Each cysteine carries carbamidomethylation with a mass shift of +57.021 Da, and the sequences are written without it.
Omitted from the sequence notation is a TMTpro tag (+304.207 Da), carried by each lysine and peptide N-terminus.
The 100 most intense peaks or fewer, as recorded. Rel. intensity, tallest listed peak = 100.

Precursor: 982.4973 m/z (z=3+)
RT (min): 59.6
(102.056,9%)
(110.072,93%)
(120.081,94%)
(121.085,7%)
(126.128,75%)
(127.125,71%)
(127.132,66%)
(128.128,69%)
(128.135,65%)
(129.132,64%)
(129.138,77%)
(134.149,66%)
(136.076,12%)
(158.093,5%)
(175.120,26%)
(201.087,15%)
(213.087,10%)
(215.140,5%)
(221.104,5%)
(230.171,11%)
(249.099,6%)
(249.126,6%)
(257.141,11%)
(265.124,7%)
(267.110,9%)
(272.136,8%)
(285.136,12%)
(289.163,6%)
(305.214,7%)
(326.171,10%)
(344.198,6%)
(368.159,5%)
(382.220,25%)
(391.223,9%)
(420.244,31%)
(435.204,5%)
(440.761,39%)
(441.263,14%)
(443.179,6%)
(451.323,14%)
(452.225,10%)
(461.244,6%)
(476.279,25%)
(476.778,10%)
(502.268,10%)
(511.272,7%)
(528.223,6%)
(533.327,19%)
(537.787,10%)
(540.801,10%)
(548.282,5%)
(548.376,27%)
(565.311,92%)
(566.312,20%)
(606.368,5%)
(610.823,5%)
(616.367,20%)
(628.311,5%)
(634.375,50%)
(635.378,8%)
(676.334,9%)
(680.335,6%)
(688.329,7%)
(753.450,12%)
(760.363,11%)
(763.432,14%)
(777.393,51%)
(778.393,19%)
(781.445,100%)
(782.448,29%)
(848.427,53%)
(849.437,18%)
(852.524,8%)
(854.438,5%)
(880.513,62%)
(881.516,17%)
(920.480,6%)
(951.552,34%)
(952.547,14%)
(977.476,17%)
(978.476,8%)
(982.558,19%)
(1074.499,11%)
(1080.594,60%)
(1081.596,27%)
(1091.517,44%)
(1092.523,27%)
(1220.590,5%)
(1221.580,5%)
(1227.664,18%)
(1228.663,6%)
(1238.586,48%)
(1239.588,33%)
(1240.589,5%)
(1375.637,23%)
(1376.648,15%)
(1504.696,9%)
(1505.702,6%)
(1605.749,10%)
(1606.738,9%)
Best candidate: DITFVAEFLTEHFNEAPDLYNR 0.99
Monoisotopic mass: 2944.4568 Da; Mass error: +4.5 ppm; Matched intensity: 86%; Backbone bonds with an ion: 21 of 21
Ion assignments: 102.056 [Imm-E] | 110.072 [Imm-H] | 120.081 [Imm-F] | 121.085 [Imm-F isotope] | 126.128 [reporter ion] | 127.125 [reporter ion] | 127.132 [reporter ion] | 128.128 [reporter ion] | 128.135 [reporter ion] | 129.132 [reporter ion] | 129.138 [reporter ion] | 134.149 [reporter ion] | 136.076 [Imm-Y] | 158.093 [y1-NH3] | 175.120 [y1] | 201.087 [internal AE] | 213.087 [internal PD] | 215.140 [internal IT] | 249.099 [internal EH-H2O] | 249.126 [internal TF] | 257.141 [internal HF-CO] | 267.110 [internal EH] | 272.136 [y2-NH3] | 285.136 [internal HF] | 289.163 [y2] | 305.214 [tag ion] | 326.171 [internal PDL] | 368.159 [internal TEH] | 420.244 [b1] | 435.204 [y3-NH3] | 452.225 [y3] | 461.244 [internal AEFL] | 528.223 [internal EHFN] | 533.327 [b2] | 548.282 [y4-NH3] | 565.311 [y4] | 566.312 [y4 isotope] | 616.367 [b3-H2O] | 634.375 [b3] | 635.378 [b3 isotope] | 680.335 [y5] | 688.329 [y11++] | 753.450 [a4] | 760.363 [y6-NH3] | 763.432 [b4-H2O] | 777.393 [y6] | 778.393 [y6 isotope] | 781.445 [b4] | 782.448 [b4 isotope] | 848.427 [y7] | 849.437 [y7 isotope] | 852.524 [a5] | 880.513 [b5] | 881.516 [b5 isotope] | 951.552 [b6] | 977.476 [y8] | 978.476 [y8 isotope] | 1074.499 [y9-NH3] | 1080.594 [b7] | 1081.596 [b7 isotope] | 1091.517 [y9] | 1092.523 [y9 isotope] | 1227.664 [b8] | 1228.663 [b8 isotope] | 1238.586 [y10] | 1239.588 [y10 isotope] | 1240.589 [y10 2nd isotope] | 1375.637 [y11] | 1376.648 [y11 isotope] | 1504.696 [y12] | 1505.702 [y12 isotope] | 1605.749 [y13]

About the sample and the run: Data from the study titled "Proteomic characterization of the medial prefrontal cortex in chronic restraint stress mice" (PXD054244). The biological source of the sample is Mus musculus. Experimental condition: material: medial prefrontal cortex. Peptides were produced with trypsin as the protease. The data come from Orbitrap Fusion Lumos.